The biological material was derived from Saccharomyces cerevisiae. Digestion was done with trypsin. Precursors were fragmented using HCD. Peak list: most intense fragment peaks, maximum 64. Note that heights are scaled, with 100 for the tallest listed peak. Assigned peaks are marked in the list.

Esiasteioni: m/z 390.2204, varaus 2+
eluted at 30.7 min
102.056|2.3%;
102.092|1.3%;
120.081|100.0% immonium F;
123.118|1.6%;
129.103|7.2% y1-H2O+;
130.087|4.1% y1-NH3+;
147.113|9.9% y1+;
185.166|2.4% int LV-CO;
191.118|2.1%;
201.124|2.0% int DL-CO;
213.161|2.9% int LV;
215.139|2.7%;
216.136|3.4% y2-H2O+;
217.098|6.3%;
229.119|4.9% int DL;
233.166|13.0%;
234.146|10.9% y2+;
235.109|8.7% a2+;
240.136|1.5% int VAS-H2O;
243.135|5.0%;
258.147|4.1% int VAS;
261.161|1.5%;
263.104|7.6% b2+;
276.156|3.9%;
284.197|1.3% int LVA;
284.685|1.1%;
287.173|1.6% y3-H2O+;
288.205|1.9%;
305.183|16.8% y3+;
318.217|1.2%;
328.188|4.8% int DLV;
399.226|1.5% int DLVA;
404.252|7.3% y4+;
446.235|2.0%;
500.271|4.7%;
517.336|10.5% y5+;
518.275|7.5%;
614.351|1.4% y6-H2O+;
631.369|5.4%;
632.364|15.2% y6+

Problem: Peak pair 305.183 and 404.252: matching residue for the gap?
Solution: A gap of 99.069 fits valine (V), residue mass 99.068.

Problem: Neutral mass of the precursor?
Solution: Using (m/z − 1.00728) × 2, the mass is 778.426 Da.

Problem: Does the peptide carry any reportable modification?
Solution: No modification to report.

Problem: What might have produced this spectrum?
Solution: FDLVASK
Match probability: 99%

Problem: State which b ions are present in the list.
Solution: b2.

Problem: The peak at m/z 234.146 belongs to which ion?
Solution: The peak at m/z 234.146 belongs to y2+, i.e. the last 2 residues (SK), charge 1+.

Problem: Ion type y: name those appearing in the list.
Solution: y1, y2, y3, y4, y5 and y6.

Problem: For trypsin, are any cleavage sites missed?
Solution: Missed cleavages: none.